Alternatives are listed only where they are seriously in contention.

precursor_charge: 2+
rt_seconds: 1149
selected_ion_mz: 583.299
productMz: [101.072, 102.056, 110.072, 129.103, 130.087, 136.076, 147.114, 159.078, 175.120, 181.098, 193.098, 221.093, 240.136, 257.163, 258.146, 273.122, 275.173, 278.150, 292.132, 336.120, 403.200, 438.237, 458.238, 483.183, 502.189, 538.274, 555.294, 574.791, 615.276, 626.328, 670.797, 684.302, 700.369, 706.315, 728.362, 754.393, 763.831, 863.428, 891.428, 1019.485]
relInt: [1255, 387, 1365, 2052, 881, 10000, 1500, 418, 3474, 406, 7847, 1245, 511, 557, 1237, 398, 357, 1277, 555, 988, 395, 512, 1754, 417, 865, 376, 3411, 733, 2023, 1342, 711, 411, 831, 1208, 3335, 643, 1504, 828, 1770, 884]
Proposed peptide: DRDDLIYQK - 99%
Modified residues: none; Molecular formula: C50H80N14O18; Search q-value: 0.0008; Source protein: Protein phosphatase 2C homolog 7, mitochondrial (PTC7, P38797); Location: 71-79; Species: Saccharomyces cerevisiae; Observed mass: 1164.583 Da; Order not fixed by the main ion series: D1-D4
Fragment assignments:
- Imm-Q, 101.072
- y1-18, 129.103
- y1-17, 130.087
- Imm-Y, 136.076
- y1, 147.114
- y2-18, 257.163
- y2-17, 258.146
- y2, 275.173
- y3, 438.237
- b4, 502.189
- prec-17^2, 574.791
- b5, 615.276
- a6, 700.369
- b6, 728.362
- a7, 863.428
- b7, 891.428
- b8, 1019.485

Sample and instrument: Origin (species): Saccharomyces cerevisiae. Sample conditions: material: mitochondria; genotype: fmp40 deletion; method: Orbitrap Exploris 480, DDA positive mode. The protein sample was treated with trypsin for digestion. How were the ions fragmented? By HCD.